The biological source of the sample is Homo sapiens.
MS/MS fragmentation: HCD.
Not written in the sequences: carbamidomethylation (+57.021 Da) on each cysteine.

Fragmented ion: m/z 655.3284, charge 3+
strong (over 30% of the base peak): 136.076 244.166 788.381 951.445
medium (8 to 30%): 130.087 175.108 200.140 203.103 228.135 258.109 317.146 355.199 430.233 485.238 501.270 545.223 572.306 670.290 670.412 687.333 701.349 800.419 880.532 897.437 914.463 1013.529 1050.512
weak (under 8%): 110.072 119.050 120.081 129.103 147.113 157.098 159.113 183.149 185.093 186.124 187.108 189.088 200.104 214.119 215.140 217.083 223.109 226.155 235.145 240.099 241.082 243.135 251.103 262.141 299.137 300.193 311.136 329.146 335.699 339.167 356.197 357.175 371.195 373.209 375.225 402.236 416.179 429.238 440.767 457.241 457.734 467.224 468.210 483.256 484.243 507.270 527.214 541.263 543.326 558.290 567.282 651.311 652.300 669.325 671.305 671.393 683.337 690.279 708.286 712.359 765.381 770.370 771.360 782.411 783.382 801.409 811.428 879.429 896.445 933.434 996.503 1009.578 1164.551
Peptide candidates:
1) TTNIQELNVYSEAQEPK (confidence 0.99)
Elemental formula: C84H134N22O32
Calculated monoisotopic mass: 1962.9535 Da
Error: +5.0 ppm
Protein's organism: Homo sapiens
Order not fixed by the main ion series: none
Assigned peaks:
ion	m/z
y7	788.381
imm(Y)	136.076
y8	951.445
y2	244.166
y5	572.306
y6	701.349
b6	687.333
y3-H2O	355.199
b9	1013.529
b3	317.146
QE internal	258.109
b8-NH3	897.437
b4	430.233
NI internal	228.135
b8	914.463
y9	1050.512
b2	203.103
a2	175.108
NIQE internal	485.238
b7	800.419
y1-NH3	130.087
y4	501.270
NI-CO internal	200.140
y10	1164.551
y3	373.209
NIQ internal	356.197
a4	402.236
IQE internal	371.195
b5	558.290
y3++	187.108
b9-NH3	996.503
NV-CO internal	186.124
y1-H2O	129.103
y8-H2O	933.434
b3-H2O	299.137
EL internal	243.135
b5-NH3	541.263
SE internal	217.083
b6-H2O	669.325
YS-CO internal	223.109
y4-NH3	484.243
y8-H2O++	467.224
ELN-H2O internal	339.167
YS internal	251.103
y2-H2O	226.155
b7-H2O	782.411
EAQ internal	329.146
y1	147.113
y7-H2O	770.370
ELN internal	357.175
b8-H2O	896.445
y4-H2O	483.256
SEAQ internal	416.179
y7-NH3	771.360
y6-H2O	683.337
NV internal	214.119
AQ internal	200.104
EL-CO internal	215.140
TNIQ internal	457.241
b2-H2O	185.093
QE-H2O internal	240.099
SE-CO internal	189.088
EAQ-H2O internal	311.136